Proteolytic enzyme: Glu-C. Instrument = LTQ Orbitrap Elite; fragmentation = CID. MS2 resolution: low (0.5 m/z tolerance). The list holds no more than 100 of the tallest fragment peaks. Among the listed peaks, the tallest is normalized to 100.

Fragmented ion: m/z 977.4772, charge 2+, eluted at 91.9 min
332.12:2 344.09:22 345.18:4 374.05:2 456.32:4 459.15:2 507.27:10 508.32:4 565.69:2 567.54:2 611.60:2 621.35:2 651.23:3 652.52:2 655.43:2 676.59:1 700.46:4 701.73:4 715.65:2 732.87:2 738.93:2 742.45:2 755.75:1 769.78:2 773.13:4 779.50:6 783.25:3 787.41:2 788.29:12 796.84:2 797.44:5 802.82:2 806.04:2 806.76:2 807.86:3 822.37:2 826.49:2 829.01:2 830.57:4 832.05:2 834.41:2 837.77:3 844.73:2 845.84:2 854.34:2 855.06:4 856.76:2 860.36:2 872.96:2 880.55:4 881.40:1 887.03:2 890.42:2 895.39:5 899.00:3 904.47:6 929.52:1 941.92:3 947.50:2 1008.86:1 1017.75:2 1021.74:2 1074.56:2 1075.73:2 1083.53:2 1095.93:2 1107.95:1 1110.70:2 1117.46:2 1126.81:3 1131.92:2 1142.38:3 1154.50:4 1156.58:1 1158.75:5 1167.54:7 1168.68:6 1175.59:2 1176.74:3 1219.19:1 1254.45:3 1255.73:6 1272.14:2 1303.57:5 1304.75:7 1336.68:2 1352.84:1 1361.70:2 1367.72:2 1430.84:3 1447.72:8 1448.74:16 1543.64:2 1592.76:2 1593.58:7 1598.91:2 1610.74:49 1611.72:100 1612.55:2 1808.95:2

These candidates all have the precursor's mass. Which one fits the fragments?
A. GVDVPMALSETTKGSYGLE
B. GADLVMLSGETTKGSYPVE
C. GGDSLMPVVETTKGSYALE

B
Matched fragment ions of the b and y series: 3 for A, 21 for B and 2 for C.

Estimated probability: 99%
Assigned peaks:
mz,ion
344.09,y3
456.32,b5
507.27,y4
508.32,y4 13C
651.23,y6
700.46,b7
779.50,y7
787.41,b8
880.55,y8
881.40,y8 13C
1167.54,y11
1168.68,y11 13C
1254.45,y12
1303.57,b13
1430.84,b15-NH3
1447.72,b15
1592.76,b16-H2O
1610.74,b16